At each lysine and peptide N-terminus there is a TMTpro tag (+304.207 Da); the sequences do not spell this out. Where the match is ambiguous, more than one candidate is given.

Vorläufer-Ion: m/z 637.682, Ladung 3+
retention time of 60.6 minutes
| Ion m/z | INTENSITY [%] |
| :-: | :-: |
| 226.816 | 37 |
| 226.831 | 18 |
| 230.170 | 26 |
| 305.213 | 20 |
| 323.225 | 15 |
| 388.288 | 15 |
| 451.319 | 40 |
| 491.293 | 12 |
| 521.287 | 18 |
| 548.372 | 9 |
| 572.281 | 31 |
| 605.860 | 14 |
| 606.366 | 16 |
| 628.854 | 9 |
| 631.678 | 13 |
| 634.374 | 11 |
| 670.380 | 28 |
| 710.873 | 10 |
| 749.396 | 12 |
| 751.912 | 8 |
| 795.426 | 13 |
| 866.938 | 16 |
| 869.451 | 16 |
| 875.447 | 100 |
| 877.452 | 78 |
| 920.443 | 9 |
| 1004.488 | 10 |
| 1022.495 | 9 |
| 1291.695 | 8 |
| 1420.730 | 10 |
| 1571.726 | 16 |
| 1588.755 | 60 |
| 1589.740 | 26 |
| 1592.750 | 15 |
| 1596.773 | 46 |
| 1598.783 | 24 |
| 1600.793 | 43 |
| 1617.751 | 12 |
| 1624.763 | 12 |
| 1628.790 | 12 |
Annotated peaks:
* 305.21 = cleaved tag
* 491.29 = b1+
* 572.28 = y4+
* 605.86 = b5++
* 606.37 = b5++ 13C
* 631.68 = prec-H2O+++
* 670.38 = b6++
* 710.87 = y9++
* 751.91 = b7++
* 795.43 = b8++
* 1291.70 = y8+
* 1420.73 = y9+
Top candidate: WETGKEYSFR (0.99)
Modifications: only the fixed ones
Chemical formula: C76[13C]14H133N17[15N]4O24
Monoisotopic mass: 1910.0183 Da
Matched intensity: 20%
Bonds covered: 6 of 9

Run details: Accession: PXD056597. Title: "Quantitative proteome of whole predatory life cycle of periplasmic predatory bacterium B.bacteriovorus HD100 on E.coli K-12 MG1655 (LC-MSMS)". Derived from Bdellovibrio bacteriovorus HD100. The sample: strain: HD100 and K-12 MG1655; material: cell pellet; genotype: wild type; medium: Ca/HEPES buffer. The protease here was trypsin. Source instrument: Orbitrap Fusion Lumos.